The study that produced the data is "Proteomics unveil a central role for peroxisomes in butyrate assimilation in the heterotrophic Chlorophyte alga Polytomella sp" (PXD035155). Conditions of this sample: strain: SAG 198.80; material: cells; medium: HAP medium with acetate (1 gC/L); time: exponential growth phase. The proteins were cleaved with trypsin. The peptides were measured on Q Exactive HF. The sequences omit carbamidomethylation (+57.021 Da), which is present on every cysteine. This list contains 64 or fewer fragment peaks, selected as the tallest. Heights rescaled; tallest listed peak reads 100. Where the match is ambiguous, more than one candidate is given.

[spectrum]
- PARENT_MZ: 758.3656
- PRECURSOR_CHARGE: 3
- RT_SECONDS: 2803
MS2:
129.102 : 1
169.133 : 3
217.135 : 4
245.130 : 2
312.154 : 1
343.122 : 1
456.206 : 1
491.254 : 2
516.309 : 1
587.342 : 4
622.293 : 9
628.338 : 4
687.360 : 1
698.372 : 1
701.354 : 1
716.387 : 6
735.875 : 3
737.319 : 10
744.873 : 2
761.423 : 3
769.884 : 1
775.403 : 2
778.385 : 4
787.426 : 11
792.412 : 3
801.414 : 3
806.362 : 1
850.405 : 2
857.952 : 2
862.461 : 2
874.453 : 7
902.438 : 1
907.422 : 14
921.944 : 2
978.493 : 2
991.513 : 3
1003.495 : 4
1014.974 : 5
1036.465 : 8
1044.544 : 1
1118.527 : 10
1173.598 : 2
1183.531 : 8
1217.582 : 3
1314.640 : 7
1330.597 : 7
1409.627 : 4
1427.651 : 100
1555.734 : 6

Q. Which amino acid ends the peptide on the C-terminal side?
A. That is arginine (R).

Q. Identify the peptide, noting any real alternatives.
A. IMADSSLKPFFEGIDMSTQR
ID confidence: 99%
Also possible: none in contention

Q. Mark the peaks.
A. y(4) = 491.25; y(5) = 622.29; y(6) = 737.32; y(7) = 850.41; y(8) = 907.42; y(9) = 1036.47; y(10) = 1183.53; y(11) = 1330.60; y(12) = 1427.65; y(13) = 1555.73; y(16)++ = 921.94; y(18)++ = 1014.97; b(2) = 245.13; a(2) = 217.14

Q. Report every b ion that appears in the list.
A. b2.

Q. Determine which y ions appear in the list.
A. y4, y5, y6, y7, y8, y9, y10, y11, y12, y13, y16 and y18.

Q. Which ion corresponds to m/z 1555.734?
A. mz=1555.734; ion=y(13); description=the last 13 residues (KPFFEGIDMSTQR), charge 1+